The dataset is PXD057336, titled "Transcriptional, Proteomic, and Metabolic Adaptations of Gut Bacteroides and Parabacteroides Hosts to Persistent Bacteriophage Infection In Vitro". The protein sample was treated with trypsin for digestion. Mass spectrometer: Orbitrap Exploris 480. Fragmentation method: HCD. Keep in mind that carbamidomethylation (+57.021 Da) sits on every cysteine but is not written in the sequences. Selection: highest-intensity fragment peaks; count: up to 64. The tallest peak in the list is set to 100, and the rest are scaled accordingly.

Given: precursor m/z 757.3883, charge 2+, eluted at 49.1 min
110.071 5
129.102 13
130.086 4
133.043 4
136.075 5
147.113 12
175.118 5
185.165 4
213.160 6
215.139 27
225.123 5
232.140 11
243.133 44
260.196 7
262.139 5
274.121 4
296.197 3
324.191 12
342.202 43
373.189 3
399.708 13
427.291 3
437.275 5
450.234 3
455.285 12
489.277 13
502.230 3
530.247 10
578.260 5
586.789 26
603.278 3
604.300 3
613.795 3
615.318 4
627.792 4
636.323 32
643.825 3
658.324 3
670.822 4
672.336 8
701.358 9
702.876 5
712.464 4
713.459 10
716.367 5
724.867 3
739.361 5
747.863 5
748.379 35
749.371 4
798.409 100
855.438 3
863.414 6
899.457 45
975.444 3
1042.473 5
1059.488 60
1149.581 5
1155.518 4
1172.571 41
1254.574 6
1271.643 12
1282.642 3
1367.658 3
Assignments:
133.04: imm(C(cam))
175.12: y1
185.17: IV-CO internal
213.16: IV internal
215.14: a2
225.12: b2-H2O
232.14: y2
243.13: b2
274.12: LC internal
324.19: b3-H2O
342.20: b3
373.19: VLC internal
399.71: y7^2
427.29: a4
437.28: b4-H2O
450.23: y8^2
455.29: b4
489.28: y4
530.25: y9^2
586.79: y10^2
604.30: y5
615.32: b5
636.32: y11^2
701.36: y6
716.37: b6
748.38: precursor-H2O^2
798.41: y7
899.46: y8
1059.49: y9
1172.57: y10
1271.64: y11
1282.64: b11
First choice: EIVLCTPPDKEGR
Confidence: very high, 99%
Alternatives: n/a
Monoisotopic mass: 1512.7606 Da | Precursor mass error: +0.9 ppm | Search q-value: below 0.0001 | Protein's organism: Bacteroides intestinalis | Precursor neutral mass: 1512.762 Da | Order taken from the database: E1-I2, K10-E11